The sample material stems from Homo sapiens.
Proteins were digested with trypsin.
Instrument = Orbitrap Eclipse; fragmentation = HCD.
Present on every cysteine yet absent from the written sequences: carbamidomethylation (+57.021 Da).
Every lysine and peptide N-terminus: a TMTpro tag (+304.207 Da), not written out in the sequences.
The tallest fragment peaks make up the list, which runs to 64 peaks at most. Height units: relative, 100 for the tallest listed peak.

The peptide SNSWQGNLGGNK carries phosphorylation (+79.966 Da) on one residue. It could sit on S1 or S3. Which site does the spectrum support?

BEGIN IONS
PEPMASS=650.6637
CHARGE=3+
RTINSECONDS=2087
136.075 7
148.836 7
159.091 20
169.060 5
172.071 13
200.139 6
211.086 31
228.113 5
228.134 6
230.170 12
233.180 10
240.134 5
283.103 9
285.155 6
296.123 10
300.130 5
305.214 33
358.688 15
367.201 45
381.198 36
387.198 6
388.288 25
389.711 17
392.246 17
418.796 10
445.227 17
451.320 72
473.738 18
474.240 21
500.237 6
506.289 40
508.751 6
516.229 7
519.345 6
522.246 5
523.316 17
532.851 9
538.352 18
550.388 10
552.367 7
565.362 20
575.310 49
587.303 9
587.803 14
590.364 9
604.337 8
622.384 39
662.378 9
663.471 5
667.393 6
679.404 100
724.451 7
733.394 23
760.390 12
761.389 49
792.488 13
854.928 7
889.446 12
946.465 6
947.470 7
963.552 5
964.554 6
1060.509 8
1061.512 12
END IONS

What is seen for b1 at 392.246 and b2 at 506.289 fits S3 and does not fit S1. The site is S3, and the peptide is written SNS[+79.9663]WQGNLGGNK.

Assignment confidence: confident
Fragment matches: imm(W) at 159.091 | internal GN at 172.071 | internal NL-CO at 200.139 | internal NL at 228.134 | internal GNL at 285.155 | internal QGN at 300.130 | intact tag at 305.214 | b1 at 392.246 | y1 at 451.320 | b2 at 506.289 | y2 at 565.362 | b3-H3PO4 at 575.310 | y3 at 622.384 | y4-NH3 at 662.378 | y4 at 679.404 | b4-H3PO4 at 761.389 | y5 at 792.488 | b5-H3PO4 at 889.446 | b6-H3PO4 at 946.465 | b6-H3PO4 isotope at 947.470 | y7 at 963.552 | y7 isotope at 964.554 | b7-H3PO4 at 1060.509